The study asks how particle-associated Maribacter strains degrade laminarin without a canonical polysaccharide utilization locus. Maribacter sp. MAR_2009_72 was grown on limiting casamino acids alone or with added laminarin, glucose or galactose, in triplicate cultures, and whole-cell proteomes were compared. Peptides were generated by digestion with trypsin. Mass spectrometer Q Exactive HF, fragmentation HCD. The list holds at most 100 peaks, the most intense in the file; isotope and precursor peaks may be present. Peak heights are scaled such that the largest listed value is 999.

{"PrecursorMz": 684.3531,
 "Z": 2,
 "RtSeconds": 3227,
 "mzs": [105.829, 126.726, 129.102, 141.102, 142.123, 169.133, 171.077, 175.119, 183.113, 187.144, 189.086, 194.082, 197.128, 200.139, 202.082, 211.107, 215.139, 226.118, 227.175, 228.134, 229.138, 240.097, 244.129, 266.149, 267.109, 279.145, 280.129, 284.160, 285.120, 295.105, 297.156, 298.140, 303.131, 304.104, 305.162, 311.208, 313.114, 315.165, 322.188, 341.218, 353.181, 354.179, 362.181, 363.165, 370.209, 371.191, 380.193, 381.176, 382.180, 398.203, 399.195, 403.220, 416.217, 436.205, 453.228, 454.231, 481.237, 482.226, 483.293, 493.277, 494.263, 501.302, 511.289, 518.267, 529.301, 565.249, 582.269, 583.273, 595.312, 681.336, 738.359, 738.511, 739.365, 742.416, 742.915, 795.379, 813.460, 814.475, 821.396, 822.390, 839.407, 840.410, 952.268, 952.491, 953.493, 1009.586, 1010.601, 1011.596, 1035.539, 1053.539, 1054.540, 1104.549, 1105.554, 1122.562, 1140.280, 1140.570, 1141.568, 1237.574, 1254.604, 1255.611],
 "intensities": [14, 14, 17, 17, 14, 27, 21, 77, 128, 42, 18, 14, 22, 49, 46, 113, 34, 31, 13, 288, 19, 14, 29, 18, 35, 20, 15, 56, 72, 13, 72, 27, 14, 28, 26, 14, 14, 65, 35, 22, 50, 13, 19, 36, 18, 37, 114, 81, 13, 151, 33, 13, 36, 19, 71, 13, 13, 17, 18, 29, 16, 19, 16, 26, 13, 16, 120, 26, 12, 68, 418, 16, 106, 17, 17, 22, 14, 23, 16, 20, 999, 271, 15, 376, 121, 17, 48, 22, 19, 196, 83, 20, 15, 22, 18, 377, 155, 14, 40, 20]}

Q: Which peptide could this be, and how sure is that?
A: LNSTITGVEMFR [very high, 99%]

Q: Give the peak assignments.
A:
ion	m/z
int. ST-H2O	171.08
y1	175.12
int. TI-CO	187.14
int. ST	189.09
int. TI-H2O	197.13
a2	200.14
int. NS	202.08
b2-NH3	211.11
int. TI	215.14
b2	228.13
b2 13C	229.14
int. NST-H2O	285.12
b3-H2O	297.16
b3-NH3	298.14
int. NST	303.13
y2-NH3	305.16
b3	315.17
y2	322.19
b4-H2O	398.20
int. STIT	403.22
b4	416.22
y3-NH3	436.21
y3	453.23
y3 13C	454.23
a5	501.30
b5-H2O	511.29
y9-H2O++	518.27
b5	529.30
y4-NH3	565.25
y4	582.27
y4 13C	583.27
y5	681.34
y6	738.36
y6 13C	739.37
y7-H2O	821.40
y7-NH3	822.39
y7	839.41
y7 13C	840.41
y8	952.49
y8 13C	953.49
y9-H2O	1035.54
y9	1053.54
y9 13C	1054.54
y10-H2O	1122.56
y10	1140.57
y10 13C	1141.57
y11-NH3	1237.57
y11	1254.60
y11 13C	1255.61

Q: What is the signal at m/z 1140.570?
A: For m/z 1140.570, the assignment is y10: the last 10 residues (STITGVEMFR), charge 1+.

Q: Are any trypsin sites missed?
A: Zero missed sites.

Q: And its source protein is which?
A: Elongation factor Tu (tuf, A0A1H4J9K4, Maribacter dokdonensis), residues 253 to 264.

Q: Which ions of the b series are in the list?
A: b2, b3, b4 and b5.